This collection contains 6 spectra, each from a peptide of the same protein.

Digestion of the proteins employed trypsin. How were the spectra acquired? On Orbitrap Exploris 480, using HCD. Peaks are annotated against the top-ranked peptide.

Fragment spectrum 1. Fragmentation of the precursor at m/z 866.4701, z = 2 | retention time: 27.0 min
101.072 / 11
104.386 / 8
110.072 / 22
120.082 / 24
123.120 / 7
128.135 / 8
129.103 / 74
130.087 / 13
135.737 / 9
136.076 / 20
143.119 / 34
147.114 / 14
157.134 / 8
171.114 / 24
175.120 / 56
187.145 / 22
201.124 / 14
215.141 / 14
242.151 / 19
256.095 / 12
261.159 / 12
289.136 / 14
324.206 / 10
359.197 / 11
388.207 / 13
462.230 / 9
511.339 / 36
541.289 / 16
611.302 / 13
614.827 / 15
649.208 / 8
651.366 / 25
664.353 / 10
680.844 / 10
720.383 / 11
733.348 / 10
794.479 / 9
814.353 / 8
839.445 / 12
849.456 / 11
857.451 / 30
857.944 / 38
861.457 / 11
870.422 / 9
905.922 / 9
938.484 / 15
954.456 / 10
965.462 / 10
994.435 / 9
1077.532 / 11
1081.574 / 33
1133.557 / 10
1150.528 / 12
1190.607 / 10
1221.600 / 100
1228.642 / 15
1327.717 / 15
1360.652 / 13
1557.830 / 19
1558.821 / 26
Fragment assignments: 175.120 y1 | 651.366 y5 | 938.484 y8 | 1221.600 y11 | 611.302 y11 2+ | 171.114 b2 | 242.151 b3 | 511.339 b5 | 1081.574 b11 | 541.289 b11 2+ | 1228.642 b12 | 614.827 b12 2+ | 1327.717 b13 | 664.353 b13 2+ | 1557.830 b15 | 289.136 y2-NH3 | 388.207 y3-NH3 | 680.844 y12-NH3 2+ | 143.119 a2 | 120.082 imm. F | 1558.821 b15 isotope
Putative peptide: VAAIRPGESAEFVVMR
How sure: 0.99

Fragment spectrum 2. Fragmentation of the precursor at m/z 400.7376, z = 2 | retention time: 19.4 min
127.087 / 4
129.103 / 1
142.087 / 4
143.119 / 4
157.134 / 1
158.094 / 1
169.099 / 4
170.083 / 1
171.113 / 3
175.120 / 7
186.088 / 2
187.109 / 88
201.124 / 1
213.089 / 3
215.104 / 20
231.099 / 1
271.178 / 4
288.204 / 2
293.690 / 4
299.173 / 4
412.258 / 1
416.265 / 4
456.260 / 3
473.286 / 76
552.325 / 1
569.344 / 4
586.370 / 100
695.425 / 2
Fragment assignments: 175.120 y1 | 288.204 y2 | 416.265 y3 | 473.286 y4 | 586.370 y5 | 293.690 y5 2+ | 215.104 b2 | 158.094 y1-NH3 | 271.178 y2-NH3 | 456.260 y4-NH3 | 569.344 y5-NH3 | 187.109 a2 | 143.119 int IG-CO | 171.113 int IG | 186.088 int GQ | 299.173 int IGQ | 412.258 int IGQL
Putative peptide: DVIGQLR
How sure: 0.99

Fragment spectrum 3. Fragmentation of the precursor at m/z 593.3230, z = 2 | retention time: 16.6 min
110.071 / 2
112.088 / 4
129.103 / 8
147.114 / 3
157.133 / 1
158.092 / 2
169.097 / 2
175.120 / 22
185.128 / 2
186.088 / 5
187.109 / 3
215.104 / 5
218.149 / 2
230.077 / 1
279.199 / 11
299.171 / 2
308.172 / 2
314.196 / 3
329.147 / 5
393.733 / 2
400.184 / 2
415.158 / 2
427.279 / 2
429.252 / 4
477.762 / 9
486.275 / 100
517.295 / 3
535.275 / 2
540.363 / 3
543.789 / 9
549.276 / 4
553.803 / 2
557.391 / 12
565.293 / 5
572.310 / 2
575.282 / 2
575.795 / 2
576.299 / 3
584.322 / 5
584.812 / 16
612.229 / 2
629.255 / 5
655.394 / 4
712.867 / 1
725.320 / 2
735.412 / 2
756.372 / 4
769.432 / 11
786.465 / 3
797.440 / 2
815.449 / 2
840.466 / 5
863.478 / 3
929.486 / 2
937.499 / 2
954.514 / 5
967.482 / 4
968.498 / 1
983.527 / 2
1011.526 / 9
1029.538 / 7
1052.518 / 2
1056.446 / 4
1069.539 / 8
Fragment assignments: 175.120 y1 | 557.391 y4 | 786.465 y6 | 393.733 y6 2+ | 429.252 y7 2+ | 486.275 y8 2+ | 543.789 y9 2+ | 215.104 b2 | 329.147 b3 | 400.184 b4 | 629.255 b6 | 1011.526 b9 | 158.092 y1-NH3 | 314.196 y2-NH3 | 427.279 y3-NH3 | 540.363 y4-NH3 | 655.394 y5-NH3 | 769.432 y6-NH3 | 840.466 y7-NH3 | 954.514 y8-NH3 | 477.762 y8-NH3 2+ | 1069.539 y9-NH3 | 535.275 y9-NH3 2+ | 612.229 b6-NH3 | 725.320 b7-NH3 | 187.109 a2 | 983.527 a9 | 584.322 precursor-H2O 2+ | 584.812 precursor-NH3 2+ | 186.088 int NA | 230.077 int DN | 415.158 int DNAN | 112.088 imm. R-NH3
Putative peptide: VDNANDLLRR
How sure: 0.99

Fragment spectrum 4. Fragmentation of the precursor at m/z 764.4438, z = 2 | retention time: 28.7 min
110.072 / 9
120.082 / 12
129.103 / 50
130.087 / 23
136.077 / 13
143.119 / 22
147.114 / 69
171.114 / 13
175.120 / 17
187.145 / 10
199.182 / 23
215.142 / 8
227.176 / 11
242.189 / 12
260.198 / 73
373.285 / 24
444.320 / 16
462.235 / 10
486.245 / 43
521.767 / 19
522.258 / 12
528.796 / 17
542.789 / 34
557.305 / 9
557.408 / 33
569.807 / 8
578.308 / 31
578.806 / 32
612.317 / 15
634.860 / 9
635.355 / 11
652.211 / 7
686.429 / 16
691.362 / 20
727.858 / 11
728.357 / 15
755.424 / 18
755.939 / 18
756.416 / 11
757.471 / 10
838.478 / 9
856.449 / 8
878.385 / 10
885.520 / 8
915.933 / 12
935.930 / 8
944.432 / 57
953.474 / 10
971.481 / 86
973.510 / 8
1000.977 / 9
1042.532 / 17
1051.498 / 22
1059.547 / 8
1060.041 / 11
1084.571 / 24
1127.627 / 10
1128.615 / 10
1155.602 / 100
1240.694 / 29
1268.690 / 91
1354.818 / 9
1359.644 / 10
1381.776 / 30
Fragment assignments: 147.114 y1 | 260.198 y2 | 373.285 y3 | 444.320 y4 | 557.408 y5 | 227.176 b2 | 856.449 b8 | 971.481 b9 | 486.245 b9 2+ | 1084.571 b10 | 542.789 b10 2+ | 1155.602 b11 | 578.308 b11 2+ | 1268.690 b12 | 1381.776 b13 | 129.103 y1-H2O | 130.087 y1-NH3 | 242.189 y2-H2O | 953.474 b9-H2O | 199.182 a2 | 1240.694 a12 | 755.939 precursor-NH3 2+ | 143.119 int IG-CO | 171.114 int IG | 578.806 b11 2+ isotope
Putative peptide: IIGRDAETDLALLK
How sure: 0.99

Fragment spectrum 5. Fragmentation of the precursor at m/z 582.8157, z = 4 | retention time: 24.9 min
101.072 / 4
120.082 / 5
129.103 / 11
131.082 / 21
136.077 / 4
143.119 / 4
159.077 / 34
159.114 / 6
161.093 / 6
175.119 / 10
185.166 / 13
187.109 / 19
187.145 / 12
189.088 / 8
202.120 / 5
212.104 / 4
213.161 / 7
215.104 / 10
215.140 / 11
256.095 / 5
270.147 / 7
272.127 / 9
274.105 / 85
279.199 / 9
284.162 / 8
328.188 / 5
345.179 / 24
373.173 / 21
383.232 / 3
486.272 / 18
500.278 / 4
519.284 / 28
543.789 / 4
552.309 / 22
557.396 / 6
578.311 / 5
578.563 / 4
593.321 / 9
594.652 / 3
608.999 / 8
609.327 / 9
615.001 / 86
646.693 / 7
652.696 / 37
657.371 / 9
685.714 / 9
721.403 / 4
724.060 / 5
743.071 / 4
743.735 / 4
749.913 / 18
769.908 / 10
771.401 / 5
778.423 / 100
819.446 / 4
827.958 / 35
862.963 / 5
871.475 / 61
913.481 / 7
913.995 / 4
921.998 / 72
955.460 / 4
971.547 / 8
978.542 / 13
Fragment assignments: 175.119 y1 | 557.396 y4 | 279.199 y4 2+ | 971.547 y8 | 486.272 y8 2+ | 543.789 y9 2+ | 593.321 y10 2+ | 657.371 y11 2+ | 721.403 y12 2+ | 749.913 y13 2+ | 500.278 y13 3+ | 778.423 y14 2+ | 519.284 y14 3+ | 827.958 y15 2+ | 552.309 y15 3+ | 871.475 y16 2+ | 921.998 y17 2+ | 615.001 y17 3+ | 978.542 y18 2+ | 652.696 y18 3+ | 685.714 y19 3+ | 724.060 y20 3+ | 743.071 y21 3+ | 159.077 b2 | 274.105 b3 | 373.173 b4 | 769.908 y14-NH3 2+ | 819.446 y15-NH3 2+ | 862.963 y16-NH3 2+ | 913.481 y17-NH3 2+ | 256.095 b3-H2O | 131.082 a2 | 345.179 a4 | 578.311 precursor-H2O 4+ | 578.563 precursor-NH3 4+ | 159.114 int SV-CO | 161.093 int TS-CO | 185.166 int VI-CO | 187.109 int SV | 187.145 int IT-CO | 189.088 int TS | 213.161 int VI | 215.104 int DV | 215.140 int IT | 272.127 int GDV | 328.188 int DVI | 101.072 imm. Q
Putative peptide: TGDVITSVGGQKVDNANDLLRR
How sure: 0.99

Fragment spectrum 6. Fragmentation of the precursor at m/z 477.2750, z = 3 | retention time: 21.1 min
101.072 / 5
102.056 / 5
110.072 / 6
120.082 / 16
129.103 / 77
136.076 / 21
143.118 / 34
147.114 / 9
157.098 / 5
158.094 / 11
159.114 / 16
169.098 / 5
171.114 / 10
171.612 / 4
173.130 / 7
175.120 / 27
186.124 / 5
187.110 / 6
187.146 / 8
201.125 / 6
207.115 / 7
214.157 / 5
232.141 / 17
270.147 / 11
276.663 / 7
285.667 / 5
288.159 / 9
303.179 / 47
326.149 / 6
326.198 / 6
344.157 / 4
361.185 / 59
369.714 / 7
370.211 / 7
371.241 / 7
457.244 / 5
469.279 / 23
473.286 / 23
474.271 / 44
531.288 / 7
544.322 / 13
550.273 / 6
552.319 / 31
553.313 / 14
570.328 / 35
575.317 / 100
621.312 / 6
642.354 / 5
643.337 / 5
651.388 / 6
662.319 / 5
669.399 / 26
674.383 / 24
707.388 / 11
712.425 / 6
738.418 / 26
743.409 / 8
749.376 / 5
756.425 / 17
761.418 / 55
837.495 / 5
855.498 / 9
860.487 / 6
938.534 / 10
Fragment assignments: 175.120 y1 | 361.185 y3 | 474.271 y4 | 575.317 y5 | 288.159 y5 2+ | 674.383 y6 | 761.418 y7 | 860.487 y8 | 186.124 b2 | 370.211 b4 | 469.279 b5 | 570.328 b6 | 285.667 b6 2+ | 669.399 b7 | 756.425 b8 | 855.498 b9 | 158.094 y1-NH3 | 344.157 y3-NH3 | 457.244 y4-NH3 | 743.409 y7-H2O | 642.354 y13-H2O 2+ | 169.098 b2-NH3 | 552.319 b6-H2O | 276.663 b6-H2O 2+ | 651.388 b7-H2O | 326.198 b7-H2O 2+ | 738.418 b8-H2O | 369.714 b8-H2O 2+ | 938.534 b10-H2O | 143.118 int LG-CO | 159.114 int VS-CO | 171.114 int LG | 173.130 int VT-CO | 187.110 int VS | 201.125 int VT | 102.056 imm. E
Putative peptide: KGSPVTVSVTLGER
How sure: 0.99

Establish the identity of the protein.
Probable periplasmic serine endoprotease DegP-like (C3Y92_07075, A0A4P6HKI1, Solidesulfovibrio carbinolicus).

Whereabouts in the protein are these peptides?
IIGRDAETDLALLK (138-151), DVIGQLR (256-262), TGDVITSVGGQKVDNANDLLRR (313-334), VDNANDLLRR (325-334), VAAIRPGESAEFVVMR (335-350), KGSPVTVSVTLGER (351-364).

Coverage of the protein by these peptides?
A total of 73 of 486 residues (15%).